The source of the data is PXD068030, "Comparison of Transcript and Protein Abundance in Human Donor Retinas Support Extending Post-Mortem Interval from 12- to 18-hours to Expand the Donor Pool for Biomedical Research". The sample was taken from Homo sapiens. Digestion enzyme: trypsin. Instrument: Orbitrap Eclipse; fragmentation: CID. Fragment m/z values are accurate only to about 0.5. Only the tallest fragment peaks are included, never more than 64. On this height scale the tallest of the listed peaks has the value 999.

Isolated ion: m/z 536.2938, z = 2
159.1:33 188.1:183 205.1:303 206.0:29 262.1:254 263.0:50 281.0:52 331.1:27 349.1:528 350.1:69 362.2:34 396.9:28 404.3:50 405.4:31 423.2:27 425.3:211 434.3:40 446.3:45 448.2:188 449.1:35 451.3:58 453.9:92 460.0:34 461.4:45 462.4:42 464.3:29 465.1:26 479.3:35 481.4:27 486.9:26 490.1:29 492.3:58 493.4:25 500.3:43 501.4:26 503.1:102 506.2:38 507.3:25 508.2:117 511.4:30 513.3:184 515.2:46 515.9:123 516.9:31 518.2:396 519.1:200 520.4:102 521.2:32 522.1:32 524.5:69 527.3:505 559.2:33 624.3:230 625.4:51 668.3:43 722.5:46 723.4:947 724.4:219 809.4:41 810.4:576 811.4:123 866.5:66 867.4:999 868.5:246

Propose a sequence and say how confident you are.
[+304.2071]-VGYVSGW [0.99]

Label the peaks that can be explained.
W immonium (159.1) | y(1)+ (205.1) | y(2)+ (262.1) | y(3)-H2O+ (331.1) | y(3)+ (349.1) | y(3)+ isotope (350.1) | b(1)+ (404.3) | y(4)+ (448.2) | y(4)+ isotope (449.1) | b(2)+ (461.4) | p-H2O++ (527.3) | b(3)+ (624.3) | b(3)+ isotope (625.4) | y(6)+ (668.3) | b(4)+ (723.4) | b(4)+ isotope (724.4) | b(5)+ (810.4) | b(5)+ isotope (811.4) | b(6)+ (867.4) | b(6)+ isotope (868.5)